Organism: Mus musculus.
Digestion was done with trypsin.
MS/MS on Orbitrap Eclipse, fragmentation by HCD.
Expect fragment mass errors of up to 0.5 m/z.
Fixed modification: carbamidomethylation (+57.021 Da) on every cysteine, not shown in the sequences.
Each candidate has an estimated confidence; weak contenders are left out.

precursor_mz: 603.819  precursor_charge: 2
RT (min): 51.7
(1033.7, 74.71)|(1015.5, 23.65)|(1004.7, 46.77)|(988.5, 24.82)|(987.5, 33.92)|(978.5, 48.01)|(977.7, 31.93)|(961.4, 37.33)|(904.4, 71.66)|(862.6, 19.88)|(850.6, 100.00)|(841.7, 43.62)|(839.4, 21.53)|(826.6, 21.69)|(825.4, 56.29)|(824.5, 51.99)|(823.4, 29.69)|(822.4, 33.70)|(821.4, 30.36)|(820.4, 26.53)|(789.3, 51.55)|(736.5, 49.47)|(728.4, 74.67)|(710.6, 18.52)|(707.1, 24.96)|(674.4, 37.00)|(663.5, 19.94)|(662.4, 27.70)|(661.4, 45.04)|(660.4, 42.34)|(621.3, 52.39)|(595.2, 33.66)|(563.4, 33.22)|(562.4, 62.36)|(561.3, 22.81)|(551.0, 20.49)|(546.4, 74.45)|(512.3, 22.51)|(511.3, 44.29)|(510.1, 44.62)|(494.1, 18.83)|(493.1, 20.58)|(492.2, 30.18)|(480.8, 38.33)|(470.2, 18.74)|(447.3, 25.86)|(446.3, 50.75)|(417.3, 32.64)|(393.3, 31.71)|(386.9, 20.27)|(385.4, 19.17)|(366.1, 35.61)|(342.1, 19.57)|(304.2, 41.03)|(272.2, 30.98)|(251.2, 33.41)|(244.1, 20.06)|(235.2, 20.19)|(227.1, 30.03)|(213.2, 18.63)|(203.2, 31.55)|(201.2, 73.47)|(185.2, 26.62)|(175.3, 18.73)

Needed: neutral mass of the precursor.
1205.623 Da. Working: subtract the proton mass 1.00728 from the m/z, then multiply by 2.

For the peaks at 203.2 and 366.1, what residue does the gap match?
They sit 162.9 apart, and that matches tyrosine (Y) (residue mass 163.1).

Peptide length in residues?
The peptide is 10 residues long.

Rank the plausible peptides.
1. MAYLNQTLPR: 0.98

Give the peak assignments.
| m/z | ion |
|---|---|
| 728.4 | y(6) |
| 1004.7 | y(8) |
| 841.7 | y(7) |
| 366.1 | b(3) |
| 822.4 | b(7) |
| 595.2 | precursor-H2O++ |
| 203.2 | b(2) |
| 272.2 | y(2) |
| 185.2 | b(2)-H2O |
| 1015.5 | b(9)-NH3 |
| 385.4 | y(3) |
| 175.3 | y(1) or a(2) |